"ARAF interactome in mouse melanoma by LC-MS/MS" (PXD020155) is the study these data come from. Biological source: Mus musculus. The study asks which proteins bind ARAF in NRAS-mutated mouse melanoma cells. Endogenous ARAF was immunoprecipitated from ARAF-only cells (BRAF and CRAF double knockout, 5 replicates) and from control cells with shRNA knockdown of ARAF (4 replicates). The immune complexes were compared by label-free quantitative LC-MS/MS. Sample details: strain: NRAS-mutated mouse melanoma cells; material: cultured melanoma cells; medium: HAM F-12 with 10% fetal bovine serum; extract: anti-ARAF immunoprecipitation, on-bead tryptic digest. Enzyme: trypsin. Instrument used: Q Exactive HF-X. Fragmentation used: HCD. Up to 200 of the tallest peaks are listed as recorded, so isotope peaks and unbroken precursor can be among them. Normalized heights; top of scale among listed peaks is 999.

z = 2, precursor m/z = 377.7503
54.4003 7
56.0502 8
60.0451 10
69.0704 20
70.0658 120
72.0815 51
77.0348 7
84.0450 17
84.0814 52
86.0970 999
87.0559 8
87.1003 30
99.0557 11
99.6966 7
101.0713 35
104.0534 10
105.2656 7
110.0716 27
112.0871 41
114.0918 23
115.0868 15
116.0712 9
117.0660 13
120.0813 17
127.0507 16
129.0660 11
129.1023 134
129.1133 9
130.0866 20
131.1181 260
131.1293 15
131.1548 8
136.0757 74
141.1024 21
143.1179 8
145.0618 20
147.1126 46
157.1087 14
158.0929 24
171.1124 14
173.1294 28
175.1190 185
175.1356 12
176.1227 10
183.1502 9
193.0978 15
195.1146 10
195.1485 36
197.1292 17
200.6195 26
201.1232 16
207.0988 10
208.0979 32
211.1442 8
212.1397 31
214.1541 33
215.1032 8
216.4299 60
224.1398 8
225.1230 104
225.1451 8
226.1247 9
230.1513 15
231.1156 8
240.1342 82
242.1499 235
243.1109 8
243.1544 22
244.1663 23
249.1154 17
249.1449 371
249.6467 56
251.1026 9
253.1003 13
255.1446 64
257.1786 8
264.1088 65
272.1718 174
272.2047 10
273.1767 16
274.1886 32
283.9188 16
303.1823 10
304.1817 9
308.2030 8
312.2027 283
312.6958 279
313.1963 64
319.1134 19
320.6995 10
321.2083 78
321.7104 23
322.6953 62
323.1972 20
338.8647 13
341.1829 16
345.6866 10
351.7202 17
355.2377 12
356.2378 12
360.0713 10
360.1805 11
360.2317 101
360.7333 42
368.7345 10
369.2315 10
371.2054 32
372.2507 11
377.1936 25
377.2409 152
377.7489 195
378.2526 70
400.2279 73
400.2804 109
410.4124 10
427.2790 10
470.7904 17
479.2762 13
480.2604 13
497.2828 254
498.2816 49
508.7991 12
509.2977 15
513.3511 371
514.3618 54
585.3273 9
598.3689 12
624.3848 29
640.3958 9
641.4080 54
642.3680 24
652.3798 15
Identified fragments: imm P at 70.0658; imm K-NH3 at 84.0814; imm L/I at 86.0970; imm L/I isotope at 87.1003; int. GA-CO at 101.0713; imm R-NH3 at 112.0871; int. GA at 129.0660; imm R at 129.1133; a2+ at 143.1179; y1-H2O+ at 157.1087; y1-NH3+ at 158.0929; b2+ at 171.1124; y1+ at 175.1190; y1+ isotope at 176.1227; int. IP-CO at 183.1502; int. IP at 211.1442; a3+ at 214.1541; b3-H2O+ at 224.1398; b3+ at 242.1499; b3+ isotope at 243.1544; y4++ at 257.1786; y6-NH3++ at 312.6958; y6-NH3++ isotope at 313.1963; y6++ at 321.2083; y6++ isotope at 321.7104; b4+ at 355.2377; precursor++ at 377.7489; precursor++ isotope at 378.2526; y4+ at 513.3511; y6-NH3+ at 624.3848; y6+ at 641.4080
Sequences that fit:
1. LGAIPKR (60%)
2. LGAKPLR (5%)
More than one peptide fits the precursor and some of the fragments.